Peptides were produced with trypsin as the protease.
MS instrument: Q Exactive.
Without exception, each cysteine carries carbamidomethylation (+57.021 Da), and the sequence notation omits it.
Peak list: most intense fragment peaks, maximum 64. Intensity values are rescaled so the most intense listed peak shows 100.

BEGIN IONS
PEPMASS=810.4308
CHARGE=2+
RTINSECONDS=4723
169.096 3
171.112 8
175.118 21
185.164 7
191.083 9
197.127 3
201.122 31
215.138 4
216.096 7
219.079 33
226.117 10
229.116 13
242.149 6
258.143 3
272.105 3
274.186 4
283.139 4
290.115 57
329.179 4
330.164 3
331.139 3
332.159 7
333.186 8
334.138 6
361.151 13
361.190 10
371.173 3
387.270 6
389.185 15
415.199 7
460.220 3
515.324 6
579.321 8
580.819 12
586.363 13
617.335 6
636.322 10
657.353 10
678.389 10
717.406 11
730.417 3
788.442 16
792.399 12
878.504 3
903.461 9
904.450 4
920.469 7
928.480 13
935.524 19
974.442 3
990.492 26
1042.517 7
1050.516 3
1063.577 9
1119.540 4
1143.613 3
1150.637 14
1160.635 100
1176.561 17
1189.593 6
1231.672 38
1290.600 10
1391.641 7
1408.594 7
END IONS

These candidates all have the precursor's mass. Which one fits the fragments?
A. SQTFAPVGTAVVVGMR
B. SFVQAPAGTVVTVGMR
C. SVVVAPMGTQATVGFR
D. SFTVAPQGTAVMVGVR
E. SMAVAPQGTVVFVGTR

Choice E, SMAVAPQGTVVFVGTR. Matched fragment ions of the b and y series: 2 for A, 1 for B, 2 for C, 2 for D and 14 for E.

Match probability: 0.99
Explained peaks:
y11 1160.64
b3 290.12
y12 1231.67
b2 219.08
int TV 201.12
y1 175.12
y9 935.52
b4 389.19
y11^2+ 580.82
a4 361.19
y6 678.39
int PQ 226.12
a2 191.08
y10 1063.58
y5 579.32
int AV 171.11
y3 333.19
int AVA 242.15
int PQG 283.14
b3-H2O 272.11
b4-H2O 371.17
b5 460.22
int AP 169.10
int GTV 258.14
y8 878.50
y11-NH3 1143.61